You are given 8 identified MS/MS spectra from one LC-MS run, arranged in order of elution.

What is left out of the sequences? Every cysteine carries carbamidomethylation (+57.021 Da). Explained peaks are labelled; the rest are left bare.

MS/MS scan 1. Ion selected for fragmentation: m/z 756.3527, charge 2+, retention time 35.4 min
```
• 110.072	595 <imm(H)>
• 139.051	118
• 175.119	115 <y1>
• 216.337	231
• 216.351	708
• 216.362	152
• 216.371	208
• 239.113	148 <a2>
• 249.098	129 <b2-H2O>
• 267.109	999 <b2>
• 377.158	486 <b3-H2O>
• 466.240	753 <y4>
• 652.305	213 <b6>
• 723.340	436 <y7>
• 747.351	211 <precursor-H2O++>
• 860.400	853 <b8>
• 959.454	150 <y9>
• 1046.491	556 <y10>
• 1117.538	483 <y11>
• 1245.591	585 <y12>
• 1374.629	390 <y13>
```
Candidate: HEQASVHAADGYAR
Confidence: very strong
Mass error: -0.3 ppm

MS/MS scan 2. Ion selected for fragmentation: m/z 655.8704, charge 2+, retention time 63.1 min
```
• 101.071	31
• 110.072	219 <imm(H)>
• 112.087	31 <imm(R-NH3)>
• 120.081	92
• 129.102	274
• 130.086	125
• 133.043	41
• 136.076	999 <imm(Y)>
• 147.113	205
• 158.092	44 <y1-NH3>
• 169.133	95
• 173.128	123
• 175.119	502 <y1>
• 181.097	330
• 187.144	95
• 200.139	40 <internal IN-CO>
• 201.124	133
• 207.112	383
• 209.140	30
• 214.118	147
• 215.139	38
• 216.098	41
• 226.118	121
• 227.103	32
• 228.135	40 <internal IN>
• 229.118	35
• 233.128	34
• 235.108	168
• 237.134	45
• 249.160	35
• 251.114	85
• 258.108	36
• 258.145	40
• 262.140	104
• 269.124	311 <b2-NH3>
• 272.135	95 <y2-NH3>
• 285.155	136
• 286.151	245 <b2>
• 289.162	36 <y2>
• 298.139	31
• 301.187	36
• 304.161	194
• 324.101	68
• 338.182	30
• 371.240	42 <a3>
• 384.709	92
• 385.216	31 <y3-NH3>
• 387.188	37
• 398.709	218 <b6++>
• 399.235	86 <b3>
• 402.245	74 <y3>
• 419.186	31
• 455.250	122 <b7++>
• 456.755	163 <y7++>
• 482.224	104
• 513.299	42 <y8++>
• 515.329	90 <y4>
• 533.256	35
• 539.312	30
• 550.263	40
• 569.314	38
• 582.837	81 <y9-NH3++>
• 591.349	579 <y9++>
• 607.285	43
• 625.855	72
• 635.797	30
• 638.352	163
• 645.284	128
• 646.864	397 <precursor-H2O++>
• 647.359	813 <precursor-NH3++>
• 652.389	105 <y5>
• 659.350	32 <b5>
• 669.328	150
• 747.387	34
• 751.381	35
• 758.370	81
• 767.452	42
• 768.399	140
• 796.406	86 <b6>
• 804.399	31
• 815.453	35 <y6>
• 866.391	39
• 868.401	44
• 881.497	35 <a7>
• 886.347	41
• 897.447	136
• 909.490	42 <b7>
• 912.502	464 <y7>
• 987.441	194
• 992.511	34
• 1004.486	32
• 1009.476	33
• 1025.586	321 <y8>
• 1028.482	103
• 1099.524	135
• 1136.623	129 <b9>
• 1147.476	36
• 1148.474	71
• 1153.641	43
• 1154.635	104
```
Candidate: ERLPYHIINR
Confidence: very strong
Mass error: +0.6 ppm

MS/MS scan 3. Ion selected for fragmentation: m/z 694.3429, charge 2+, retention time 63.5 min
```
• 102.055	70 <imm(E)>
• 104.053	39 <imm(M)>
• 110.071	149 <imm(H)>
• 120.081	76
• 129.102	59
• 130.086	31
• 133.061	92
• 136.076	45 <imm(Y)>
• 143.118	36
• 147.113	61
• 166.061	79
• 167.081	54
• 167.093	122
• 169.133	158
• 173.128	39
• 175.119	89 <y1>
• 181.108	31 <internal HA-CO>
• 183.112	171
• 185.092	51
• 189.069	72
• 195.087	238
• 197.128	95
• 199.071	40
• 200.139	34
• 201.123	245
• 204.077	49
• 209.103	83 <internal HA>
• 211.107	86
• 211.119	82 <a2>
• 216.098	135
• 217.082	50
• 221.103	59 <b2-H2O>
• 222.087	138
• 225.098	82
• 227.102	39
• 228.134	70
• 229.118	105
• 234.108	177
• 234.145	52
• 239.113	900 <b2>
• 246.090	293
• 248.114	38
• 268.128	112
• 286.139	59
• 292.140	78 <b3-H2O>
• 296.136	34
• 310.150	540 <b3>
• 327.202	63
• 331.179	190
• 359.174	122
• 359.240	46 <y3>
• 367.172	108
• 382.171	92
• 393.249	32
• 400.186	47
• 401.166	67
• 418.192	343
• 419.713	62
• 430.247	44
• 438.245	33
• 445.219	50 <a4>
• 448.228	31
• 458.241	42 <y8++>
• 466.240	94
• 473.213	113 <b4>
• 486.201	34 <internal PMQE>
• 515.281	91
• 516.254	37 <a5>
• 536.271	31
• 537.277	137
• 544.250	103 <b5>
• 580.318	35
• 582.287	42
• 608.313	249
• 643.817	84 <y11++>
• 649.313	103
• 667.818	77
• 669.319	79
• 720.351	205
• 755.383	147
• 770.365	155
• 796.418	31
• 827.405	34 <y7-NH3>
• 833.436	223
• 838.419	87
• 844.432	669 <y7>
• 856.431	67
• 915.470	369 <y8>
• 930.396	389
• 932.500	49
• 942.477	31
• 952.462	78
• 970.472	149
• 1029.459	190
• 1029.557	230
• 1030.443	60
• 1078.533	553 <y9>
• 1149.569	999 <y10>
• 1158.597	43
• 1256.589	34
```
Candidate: THAYAPMQEIAR
Confidence: very strong
Mass error: -0.1 ppm
Likely co-fragmented peptide: MGGLVCTSSNAYK [z=2] - 147.11 -> y1, 189.07 -> b2, 246.09 -> b3, 359.17 -> b4, 582.29 -> y5, 669.32 -> y6, 770.37 -> y7, 930.40 -> y8, 1029.46 -> y9, 1256.59 -> y12

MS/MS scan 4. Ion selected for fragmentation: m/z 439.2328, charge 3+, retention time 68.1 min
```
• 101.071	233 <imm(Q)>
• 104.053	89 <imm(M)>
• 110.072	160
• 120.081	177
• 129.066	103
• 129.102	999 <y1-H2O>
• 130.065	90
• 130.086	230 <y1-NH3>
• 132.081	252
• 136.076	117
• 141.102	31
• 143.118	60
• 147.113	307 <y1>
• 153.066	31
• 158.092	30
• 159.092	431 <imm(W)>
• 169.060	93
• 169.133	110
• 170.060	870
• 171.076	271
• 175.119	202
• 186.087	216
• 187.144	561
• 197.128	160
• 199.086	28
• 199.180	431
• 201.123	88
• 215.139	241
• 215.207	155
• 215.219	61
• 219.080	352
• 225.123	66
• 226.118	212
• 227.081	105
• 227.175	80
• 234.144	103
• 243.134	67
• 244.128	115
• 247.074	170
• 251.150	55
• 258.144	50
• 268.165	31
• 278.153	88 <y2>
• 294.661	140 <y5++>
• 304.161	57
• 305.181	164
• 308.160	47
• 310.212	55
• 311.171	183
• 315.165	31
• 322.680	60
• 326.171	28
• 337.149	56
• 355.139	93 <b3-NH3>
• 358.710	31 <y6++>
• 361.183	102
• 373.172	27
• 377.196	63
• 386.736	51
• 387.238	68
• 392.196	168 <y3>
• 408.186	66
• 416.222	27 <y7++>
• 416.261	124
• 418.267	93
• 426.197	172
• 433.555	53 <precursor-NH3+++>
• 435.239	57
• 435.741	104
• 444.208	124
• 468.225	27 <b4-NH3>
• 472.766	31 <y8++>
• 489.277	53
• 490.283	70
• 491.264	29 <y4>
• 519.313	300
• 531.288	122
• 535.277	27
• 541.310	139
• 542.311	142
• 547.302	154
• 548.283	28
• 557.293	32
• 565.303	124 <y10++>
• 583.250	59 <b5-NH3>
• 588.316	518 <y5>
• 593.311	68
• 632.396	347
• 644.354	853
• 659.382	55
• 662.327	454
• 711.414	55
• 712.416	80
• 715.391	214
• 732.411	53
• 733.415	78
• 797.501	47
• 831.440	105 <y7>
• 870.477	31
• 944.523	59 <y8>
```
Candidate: WGQLDKPVNMK
Confidence: very strong
Mass error: +0.9 ppm
Likely co-fragmented peptide: RLGVDLGLKGER [z=3] - 175.12 -> y1, 304.16 -> y2, 361.18 -> y3, 489.28 -> y4, 541.31 -> b5, 659.38 -> y6, 711.41 -> b7

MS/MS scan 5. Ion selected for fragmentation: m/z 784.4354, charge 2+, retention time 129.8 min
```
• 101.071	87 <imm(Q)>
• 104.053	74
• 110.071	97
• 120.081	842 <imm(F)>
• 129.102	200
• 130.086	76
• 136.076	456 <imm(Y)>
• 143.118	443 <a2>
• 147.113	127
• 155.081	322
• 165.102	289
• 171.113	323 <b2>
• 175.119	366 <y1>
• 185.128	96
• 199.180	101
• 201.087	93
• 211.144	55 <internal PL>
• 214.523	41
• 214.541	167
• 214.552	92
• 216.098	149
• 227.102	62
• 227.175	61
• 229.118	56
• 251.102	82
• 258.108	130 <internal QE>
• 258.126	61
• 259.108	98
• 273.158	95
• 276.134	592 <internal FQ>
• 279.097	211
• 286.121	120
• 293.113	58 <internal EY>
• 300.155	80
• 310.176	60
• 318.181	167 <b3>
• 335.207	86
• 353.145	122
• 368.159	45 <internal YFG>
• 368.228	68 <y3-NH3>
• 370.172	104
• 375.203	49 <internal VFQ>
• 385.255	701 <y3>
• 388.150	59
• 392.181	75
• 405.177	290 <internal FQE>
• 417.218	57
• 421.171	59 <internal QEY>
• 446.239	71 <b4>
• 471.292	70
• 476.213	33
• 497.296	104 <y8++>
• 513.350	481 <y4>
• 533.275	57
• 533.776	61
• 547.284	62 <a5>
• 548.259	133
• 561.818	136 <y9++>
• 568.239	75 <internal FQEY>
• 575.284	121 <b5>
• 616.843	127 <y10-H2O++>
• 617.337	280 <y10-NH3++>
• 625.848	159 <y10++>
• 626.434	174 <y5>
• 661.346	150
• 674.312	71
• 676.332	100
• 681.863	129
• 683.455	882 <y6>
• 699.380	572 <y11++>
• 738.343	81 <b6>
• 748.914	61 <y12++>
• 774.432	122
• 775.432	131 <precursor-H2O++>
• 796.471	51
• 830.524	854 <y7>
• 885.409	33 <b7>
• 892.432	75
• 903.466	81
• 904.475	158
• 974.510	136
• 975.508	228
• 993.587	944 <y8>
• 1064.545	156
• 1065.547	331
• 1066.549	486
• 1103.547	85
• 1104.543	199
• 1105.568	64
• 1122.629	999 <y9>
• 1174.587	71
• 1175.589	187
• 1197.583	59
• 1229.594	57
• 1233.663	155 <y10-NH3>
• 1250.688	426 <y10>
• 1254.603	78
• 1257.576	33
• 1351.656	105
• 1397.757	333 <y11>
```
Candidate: AVFQEYFGIKPLR
Confidence: very strong
Mass error: +0.3 ppm

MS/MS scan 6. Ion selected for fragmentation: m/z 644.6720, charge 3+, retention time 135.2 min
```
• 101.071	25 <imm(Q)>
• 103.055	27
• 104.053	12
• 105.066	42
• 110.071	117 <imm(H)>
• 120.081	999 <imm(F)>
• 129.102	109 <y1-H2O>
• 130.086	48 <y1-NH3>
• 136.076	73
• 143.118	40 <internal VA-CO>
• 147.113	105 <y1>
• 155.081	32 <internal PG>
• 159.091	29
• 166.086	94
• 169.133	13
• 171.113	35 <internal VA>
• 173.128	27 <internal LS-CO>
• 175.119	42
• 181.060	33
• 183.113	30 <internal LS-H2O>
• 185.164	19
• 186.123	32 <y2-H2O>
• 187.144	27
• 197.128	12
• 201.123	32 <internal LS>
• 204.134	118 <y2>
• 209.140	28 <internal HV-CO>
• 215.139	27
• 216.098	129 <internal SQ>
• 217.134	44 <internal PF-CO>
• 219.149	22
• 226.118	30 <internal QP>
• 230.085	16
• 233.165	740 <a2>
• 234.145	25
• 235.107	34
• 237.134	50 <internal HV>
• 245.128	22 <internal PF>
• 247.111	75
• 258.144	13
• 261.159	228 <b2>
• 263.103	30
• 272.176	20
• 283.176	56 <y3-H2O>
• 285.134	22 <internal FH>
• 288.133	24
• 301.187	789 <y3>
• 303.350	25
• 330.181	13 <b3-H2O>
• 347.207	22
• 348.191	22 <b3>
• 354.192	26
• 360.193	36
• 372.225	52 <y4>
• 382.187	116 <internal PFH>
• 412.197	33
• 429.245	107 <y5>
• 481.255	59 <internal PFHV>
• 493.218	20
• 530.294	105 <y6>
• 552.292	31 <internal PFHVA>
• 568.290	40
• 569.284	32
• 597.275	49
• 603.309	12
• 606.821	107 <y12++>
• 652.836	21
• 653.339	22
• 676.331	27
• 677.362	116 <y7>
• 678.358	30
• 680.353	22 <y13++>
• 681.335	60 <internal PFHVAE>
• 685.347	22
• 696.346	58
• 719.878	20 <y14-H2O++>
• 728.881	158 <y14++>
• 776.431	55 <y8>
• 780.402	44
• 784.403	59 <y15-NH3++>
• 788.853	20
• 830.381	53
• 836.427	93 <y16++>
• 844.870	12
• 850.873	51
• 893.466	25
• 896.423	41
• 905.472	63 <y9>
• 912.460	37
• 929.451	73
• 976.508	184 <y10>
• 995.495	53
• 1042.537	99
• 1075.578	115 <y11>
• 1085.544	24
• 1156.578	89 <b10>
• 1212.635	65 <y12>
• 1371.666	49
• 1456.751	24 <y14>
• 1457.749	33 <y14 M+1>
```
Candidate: FLSQPFHVAEVFTGAPGK
Confidence: very strong
Mass error: +0.0 ppm

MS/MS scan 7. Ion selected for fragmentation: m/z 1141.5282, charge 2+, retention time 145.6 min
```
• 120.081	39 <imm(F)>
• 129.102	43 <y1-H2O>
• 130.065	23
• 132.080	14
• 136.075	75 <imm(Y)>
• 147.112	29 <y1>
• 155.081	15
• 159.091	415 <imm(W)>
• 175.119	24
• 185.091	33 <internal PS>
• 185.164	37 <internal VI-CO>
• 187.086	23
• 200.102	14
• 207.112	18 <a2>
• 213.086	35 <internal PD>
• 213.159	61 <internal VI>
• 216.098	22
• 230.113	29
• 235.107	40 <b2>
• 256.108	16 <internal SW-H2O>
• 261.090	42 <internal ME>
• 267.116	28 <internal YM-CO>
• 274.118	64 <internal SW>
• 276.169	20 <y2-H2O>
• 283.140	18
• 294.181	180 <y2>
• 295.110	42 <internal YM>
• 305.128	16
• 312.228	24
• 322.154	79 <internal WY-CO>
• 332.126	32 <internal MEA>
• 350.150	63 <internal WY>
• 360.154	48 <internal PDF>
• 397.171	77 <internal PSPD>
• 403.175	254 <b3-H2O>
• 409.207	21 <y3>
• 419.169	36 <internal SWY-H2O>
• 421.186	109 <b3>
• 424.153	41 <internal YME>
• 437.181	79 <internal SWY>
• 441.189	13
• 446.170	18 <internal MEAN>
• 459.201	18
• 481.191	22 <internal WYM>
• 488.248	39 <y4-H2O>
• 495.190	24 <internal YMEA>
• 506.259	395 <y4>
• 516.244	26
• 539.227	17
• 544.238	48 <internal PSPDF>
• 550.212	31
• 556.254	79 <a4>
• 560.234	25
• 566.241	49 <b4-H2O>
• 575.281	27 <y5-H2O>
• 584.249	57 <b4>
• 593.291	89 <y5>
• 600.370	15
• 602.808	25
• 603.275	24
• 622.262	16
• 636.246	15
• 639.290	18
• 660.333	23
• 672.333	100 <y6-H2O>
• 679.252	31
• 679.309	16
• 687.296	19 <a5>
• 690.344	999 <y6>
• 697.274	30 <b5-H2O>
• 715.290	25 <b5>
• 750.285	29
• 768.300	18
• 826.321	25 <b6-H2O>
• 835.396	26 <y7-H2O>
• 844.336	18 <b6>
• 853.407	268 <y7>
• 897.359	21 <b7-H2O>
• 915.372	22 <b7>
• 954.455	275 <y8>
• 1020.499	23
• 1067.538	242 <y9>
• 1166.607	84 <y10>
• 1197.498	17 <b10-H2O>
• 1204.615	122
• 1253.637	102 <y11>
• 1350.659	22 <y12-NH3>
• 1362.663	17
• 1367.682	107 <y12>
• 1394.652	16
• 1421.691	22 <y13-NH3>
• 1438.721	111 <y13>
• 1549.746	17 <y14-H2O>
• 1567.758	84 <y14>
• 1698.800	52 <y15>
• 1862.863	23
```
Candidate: FSWYMEANSVITYPSPDFK
Confidence: very strong
Mass error: +0.7 ppm

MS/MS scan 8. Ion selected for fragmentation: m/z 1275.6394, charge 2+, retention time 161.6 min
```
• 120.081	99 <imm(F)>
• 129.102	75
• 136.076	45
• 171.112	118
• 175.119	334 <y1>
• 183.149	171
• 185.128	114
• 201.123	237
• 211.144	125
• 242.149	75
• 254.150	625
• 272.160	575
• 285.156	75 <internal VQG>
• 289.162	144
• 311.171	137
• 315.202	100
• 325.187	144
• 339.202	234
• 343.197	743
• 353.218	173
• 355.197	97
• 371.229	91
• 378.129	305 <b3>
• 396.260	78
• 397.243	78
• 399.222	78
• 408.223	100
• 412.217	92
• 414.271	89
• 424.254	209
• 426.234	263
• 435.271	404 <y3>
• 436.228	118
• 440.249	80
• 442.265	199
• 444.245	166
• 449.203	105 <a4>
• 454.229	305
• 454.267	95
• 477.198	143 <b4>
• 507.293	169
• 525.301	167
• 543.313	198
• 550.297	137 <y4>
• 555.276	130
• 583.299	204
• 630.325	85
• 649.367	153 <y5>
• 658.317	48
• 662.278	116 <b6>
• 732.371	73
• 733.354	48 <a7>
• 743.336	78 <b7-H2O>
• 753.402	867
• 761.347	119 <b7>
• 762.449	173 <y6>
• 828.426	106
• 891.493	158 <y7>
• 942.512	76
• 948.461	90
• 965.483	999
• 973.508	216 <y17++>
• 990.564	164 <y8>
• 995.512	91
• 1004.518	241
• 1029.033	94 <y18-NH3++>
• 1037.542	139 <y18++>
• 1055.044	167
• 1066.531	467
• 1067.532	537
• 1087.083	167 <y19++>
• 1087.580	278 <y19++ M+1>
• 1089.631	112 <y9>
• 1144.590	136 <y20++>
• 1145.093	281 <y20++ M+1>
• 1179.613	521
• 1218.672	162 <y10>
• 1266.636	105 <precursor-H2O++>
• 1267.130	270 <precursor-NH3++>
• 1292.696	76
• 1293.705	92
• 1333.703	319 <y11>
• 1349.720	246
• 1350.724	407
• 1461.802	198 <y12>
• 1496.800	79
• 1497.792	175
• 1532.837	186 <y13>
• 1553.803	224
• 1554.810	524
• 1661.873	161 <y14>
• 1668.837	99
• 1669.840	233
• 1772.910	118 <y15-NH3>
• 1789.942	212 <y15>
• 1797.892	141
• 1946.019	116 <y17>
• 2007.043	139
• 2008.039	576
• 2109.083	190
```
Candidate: FDDVQGVQEAKDEVVEIVDFLR
Confidence: very strong
Mass error: -0.3 ppm

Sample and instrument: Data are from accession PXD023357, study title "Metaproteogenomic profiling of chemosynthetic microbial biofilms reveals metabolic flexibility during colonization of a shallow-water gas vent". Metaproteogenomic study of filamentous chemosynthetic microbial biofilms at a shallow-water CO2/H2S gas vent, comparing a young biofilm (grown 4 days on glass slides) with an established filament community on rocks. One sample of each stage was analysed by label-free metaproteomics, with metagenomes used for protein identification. Recorded for this sample: organism: microbial mat metagenome (Epsilon- and Gammaproteobacteria); material: filamentous microbial biofilm; setting: shallow-water marine gas vent, about 3 m depth; extract: total protein, Laemmli buffer and urea, in-gel trypsin digest; method: label-free nanoLC-MS/MS, C18, Q Exactive HF, data-dependent acquisition. Proteins were digested with trypsin.